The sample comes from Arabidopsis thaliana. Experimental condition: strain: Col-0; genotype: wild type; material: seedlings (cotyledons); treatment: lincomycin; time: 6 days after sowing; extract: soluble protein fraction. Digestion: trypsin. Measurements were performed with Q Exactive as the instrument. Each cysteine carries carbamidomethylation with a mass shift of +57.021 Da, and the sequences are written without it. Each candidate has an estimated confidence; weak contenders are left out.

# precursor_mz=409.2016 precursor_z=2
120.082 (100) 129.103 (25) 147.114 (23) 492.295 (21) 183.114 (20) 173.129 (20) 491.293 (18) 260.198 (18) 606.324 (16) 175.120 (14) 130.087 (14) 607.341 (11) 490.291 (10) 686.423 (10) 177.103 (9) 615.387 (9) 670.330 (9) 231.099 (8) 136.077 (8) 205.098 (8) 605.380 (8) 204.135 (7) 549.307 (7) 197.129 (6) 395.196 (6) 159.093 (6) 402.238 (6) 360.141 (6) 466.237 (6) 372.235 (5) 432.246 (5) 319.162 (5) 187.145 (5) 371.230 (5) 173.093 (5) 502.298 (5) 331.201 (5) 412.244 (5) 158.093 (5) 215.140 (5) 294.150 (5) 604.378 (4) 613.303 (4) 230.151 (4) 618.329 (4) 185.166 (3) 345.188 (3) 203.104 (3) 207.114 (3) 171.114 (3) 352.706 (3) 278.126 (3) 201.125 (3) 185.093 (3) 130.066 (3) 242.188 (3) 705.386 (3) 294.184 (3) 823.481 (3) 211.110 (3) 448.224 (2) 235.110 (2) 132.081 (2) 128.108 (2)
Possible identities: {"FGFATM(+15.99)K": "very strong, 99%"}
Modifications: oxidation on M6
Theoretical neutral mass: 816.3840 Da
Error: +5.7 ppm
Explained intensity: 45%
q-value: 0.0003
Neutral mass: 816.389 Da
Ions assigned: 120.08 Imm-F, 129.10 y1-H2O+, 130.09 y1-NH3+, 147.11 y1+, 177.10 a2+, 205.10 b2+, 230.15 y2-CH4SO+, 294.15 y2+, 331.20 y3-CH4SO+, 395.20 y3+, 402.24 y4-CH4SO+, 448.22 y4-H2O+, 466.24 y4+, 549.31 y5-CH4SO+, 606.32 y6-CH4SO+, 613.30 y5+, 670.33 y6+